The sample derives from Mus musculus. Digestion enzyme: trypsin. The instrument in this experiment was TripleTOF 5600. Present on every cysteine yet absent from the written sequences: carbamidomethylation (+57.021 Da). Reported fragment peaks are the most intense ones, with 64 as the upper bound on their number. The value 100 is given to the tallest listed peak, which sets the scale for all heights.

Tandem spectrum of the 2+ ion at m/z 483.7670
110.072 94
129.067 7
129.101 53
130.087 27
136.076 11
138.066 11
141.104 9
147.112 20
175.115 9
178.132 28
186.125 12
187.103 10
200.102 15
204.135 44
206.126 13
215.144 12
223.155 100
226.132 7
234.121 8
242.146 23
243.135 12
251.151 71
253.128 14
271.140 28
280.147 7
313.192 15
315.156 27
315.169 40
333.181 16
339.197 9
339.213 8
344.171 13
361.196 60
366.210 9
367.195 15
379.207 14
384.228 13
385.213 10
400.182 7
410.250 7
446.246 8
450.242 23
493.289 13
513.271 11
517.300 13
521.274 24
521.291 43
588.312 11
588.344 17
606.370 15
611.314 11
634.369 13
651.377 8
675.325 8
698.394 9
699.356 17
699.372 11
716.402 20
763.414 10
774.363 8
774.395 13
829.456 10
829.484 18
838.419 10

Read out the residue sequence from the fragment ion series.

The precursor, m/z 483.7670 with charge state 2+, has neutral mass 965.519 Da.

From the C-terminus, the y series, with water plus one proton (19.018) as its origin:
y1 147.112: +128.094 = K
y2 204.135: +57.023 = G
y3 333.181: +129.046 = E
y5 517.300: +184.119 = maybe A + L/I; order not shown
y6 588.344: +71.044 = A
y7 716.402: +128.058 = Q
y8 829.484: +113.082 = L/I
Spacing between the final y ion and MH+: 137.04 = H

b ladder as read from the N-terminus, with a proton (1.007) as the base:
b2 251.151: +250.144 = maybe H + L/I; order not shown
b3 379.207: +128.056 = Q
b4 450.242: +71.035 = A
b5 521.291: +71.049 = A
b6 634.369: +113.078 = L/I
b7 763.414: +129.045 = E
The gap from the last b ion to the whole peptide (MH+, less water) is 185.10, which corresponds to maybe G + K; order not shown

The match is the peptide HLQAAIEGK. Its calculated mass is 965.529 Da. The mass differences alone cannot distinguish L from I.

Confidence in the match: 90%
Fragment ions:
110.07 H immonium
129.10 y1-18
130.09 y1-17
147.11 y1
186.13 y2-18
200.10 int(QA)
204.14 y2
223.16 a2
243.14 int(IE)
251.15 b2
271.14 int(QAA)
315.17 y3-18
333.18 y3
361.20 b3-18
379.21 b3
384.23 int(LQAA)
450.24 b4
493.29 a5
517.30 y5
521.29 b5
588.34 y6
606.37 a6
634.37 b6
698.39 y7-18
699.37 y7-17
716.40 y7
763.41 b7
829.48 y8